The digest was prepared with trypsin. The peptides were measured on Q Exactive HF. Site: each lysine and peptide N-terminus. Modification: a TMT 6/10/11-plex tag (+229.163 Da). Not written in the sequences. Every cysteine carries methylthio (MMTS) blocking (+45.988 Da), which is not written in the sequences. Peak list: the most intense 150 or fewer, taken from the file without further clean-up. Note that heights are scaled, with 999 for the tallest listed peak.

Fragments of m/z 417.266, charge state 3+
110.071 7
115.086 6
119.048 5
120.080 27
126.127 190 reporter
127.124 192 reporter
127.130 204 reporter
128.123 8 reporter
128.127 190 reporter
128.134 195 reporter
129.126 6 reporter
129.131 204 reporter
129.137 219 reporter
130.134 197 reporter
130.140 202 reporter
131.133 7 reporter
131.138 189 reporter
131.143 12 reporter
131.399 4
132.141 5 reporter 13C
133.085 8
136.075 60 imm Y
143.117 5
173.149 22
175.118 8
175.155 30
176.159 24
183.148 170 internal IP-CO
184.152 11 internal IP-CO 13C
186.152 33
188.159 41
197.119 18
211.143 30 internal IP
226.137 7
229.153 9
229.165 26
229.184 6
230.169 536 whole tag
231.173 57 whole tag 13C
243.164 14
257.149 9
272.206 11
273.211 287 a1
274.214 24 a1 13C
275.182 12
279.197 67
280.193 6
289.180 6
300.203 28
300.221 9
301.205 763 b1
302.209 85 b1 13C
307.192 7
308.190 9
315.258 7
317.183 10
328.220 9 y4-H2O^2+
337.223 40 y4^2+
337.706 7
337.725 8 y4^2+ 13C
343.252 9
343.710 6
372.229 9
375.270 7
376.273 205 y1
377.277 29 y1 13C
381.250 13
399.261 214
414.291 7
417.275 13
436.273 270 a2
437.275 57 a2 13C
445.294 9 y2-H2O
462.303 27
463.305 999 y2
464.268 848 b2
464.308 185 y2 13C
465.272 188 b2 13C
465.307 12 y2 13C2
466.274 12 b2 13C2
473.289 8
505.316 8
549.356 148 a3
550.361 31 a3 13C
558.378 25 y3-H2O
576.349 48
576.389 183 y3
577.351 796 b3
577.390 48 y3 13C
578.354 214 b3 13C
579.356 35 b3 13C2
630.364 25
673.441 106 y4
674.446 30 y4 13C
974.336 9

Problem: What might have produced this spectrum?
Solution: AYIPISK (confident)

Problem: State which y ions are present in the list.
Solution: y1, y2, y3 and y4.